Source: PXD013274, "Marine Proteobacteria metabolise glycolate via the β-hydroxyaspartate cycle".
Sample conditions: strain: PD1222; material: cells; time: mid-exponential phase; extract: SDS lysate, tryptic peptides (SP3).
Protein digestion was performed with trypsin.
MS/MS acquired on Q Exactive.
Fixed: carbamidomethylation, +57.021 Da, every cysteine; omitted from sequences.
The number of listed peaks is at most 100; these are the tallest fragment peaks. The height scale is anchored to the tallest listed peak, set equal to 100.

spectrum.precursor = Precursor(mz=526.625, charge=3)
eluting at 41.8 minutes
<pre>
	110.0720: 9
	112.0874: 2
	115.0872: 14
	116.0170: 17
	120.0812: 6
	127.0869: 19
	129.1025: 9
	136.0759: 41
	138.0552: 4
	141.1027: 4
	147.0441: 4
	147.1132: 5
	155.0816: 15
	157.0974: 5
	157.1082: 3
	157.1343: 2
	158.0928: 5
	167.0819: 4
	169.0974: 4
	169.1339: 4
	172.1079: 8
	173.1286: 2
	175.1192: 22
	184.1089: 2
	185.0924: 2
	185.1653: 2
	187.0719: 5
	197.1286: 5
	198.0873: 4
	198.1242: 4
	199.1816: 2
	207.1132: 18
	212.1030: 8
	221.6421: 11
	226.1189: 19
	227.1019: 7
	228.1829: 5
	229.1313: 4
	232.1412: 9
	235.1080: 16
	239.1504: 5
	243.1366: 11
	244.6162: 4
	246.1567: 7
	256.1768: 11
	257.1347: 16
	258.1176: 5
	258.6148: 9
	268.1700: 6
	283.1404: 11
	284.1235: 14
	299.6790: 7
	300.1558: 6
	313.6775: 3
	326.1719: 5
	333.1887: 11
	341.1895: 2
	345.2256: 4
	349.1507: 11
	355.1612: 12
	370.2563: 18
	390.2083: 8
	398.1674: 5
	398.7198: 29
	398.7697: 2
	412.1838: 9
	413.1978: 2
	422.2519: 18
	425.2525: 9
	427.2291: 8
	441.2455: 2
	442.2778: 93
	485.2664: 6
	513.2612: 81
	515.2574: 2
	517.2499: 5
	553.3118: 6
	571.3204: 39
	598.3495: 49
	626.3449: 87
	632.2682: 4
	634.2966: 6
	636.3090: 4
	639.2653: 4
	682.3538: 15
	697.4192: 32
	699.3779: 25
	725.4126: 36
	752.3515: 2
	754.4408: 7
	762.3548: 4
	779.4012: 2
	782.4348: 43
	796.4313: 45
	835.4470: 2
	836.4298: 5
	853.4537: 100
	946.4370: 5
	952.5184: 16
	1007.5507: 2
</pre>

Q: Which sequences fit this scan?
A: RVPCIVGPQEPVAR (prob. 99%)

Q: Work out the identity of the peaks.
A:
175.12 → y1
246.16 → y2
345.23 → y3
442.28 → y4
221.64 → y4++
571.32 → y5
699.38 → y6
796.43 → y7
398.72 → y7++
853.45 → y8
427.23 → y8++
952.52 → y9
256.18 → b2
513.26 → b4
257.13 → b4++
626.34 → b5
313.68 → b5++
725.41 → b6
782.43 → b7
1007.55 → b9
157.11 → y1-H2O
158.09 → y1-NH3
229.13 → y2-NH3
425.25 → y4-NH3
553.31 → y5-H2O
682.35 → y6-NH3
341.19 → y6-H2O++
779.40 → y7-NH3
390.21 → y7-NH3++
835.45 → y8-H2O
836.43 → y8-NH3
239.15 → b2-NH3
228.18 → a2
485.27 → a4
598.35 → a5
697.42 → a6
754.44 → a7
127.09 → int GP-CO
129.10 → int VG-CO
155.08 → int GP
157.10 → int VG
169.13 → int VP-CO
197.13 → int VP
198.12 → int PQ-CO
226.12 → int PQ
227.10 → int EP
283.14 → int GPQ
326.17 → int EPV
355.16 → int PQE
412.18 → int GPQE
112.09 → R-NH3 immonium